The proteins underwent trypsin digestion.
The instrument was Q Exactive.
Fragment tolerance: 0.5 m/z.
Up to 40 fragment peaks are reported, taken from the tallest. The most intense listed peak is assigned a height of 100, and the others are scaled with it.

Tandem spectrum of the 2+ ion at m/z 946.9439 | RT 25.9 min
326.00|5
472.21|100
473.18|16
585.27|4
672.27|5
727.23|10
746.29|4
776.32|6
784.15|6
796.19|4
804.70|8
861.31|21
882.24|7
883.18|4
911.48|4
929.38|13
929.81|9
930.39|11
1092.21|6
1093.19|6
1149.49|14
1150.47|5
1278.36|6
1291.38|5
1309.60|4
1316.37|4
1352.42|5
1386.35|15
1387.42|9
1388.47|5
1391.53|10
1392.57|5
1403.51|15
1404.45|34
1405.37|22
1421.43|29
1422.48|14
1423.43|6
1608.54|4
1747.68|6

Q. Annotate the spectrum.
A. {"472.21": "y4", "1404.45": "b13-NH3", "1421.43": "b13", "1405.37": "b13-NH3 isotope", "861.31": "y15^2", "473.18": "y4 isotope", "1403.51": "b13-H2O", "1422.48": "b13 isotope", "1149.49": "y10", "929.38": "y8", "727.23": "b7-NH3", "1391.53": "y12", "804.70": "y14^2", "1093.19": "b10", "784.15": "b8-NH3", "776.32": "y13^2", "1291.38": "b12-NH3", "672.27": "y6", "1392.57": "y12 isotope", "1150.47": "y10 isotope", "911.48": "y8-H2O", "1608.54": "y14", "585.27": "y5"}

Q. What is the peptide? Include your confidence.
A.
#1 GNIGC(cam)NQGYEQSIPVEK | 99%